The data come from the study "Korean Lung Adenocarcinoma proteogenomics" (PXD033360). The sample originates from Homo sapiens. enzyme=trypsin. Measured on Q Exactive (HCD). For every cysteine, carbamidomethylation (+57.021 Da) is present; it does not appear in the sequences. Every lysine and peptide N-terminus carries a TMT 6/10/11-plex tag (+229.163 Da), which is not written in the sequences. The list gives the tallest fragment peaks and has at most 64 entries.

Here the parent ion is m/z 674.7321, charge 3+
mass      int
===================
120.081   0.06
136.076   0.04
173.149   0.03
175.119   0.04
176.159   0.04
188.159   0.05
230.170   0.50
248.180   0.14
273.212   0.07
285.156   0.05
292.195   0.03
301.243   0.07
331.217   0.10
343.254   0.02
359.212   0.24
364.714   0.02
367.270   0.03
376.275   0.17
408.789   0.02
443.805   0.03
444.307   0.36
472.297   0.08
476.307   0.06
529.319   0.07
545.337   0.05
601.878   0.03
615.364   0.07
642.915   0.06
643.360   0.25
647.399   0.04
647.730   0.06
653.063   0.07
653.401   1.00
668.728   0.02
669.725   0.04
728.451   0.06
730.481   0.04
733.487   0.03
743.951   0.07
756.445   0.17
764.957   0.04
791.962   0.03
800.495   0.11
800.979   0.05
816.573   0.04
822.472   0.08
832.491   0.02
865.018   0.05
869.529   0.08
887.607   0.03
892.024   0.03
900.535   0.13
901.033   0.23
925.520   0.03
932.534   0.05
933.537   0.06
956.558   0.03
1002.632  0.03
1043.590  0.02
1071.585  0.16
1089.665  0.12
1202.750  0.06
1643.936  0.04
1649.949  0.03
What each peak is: 376.28 = y1 +K; 367.27 = y2 2+ +K; 476.31 = y4 2+ +AM[Oxidation]; 832.49 = y11 2+; 359.21 = b1 +E; 472.30 = b2 +I; 529.32 = b3 +G; 643.36 = b4 +N; 756.45 = b5 +I; 869.53 = b6 +I; 956.56 = b7 +S; 1071.59 = b8 +D; 816.57 = y3-CH4SO; 887.61 = y4-CH4SO; 1002.63 = y5-CH4SO; 1089.67 = y6-CH4SO; 1202.75 = y7-CH4SO; 800.50 = y11-CH4SO 2+; 331.22 = a1; 444.31 = a2; 615.36 = a4; 728.45 = a5; 1043.59 = a8; 653.40 = precursor-CH4SO 3+; 668.73 = precursor-H2O 3+; 285.16 = internal-IGN; 230.17 = tag ion
Peptide: EIGNIISDAM[Oxidation]KK
Confidence: 99%
Modified residues: oxidation on M10
Chemical formula: C80[13C]12H159N18[15N]3O26S
Calculated monoisotopic mass: 2021.1799 Da
Mass error: -2.7 ppm
Intensity explained: 66%
Backbone bonds with an ion: 10 of 11
Source protein: 60 kDa heat shock protein, mitochondrial (HSPD1, P10809)
Residues: 181-192
Taxon: Homo sapiens
Stretches of unproven order: A9-M10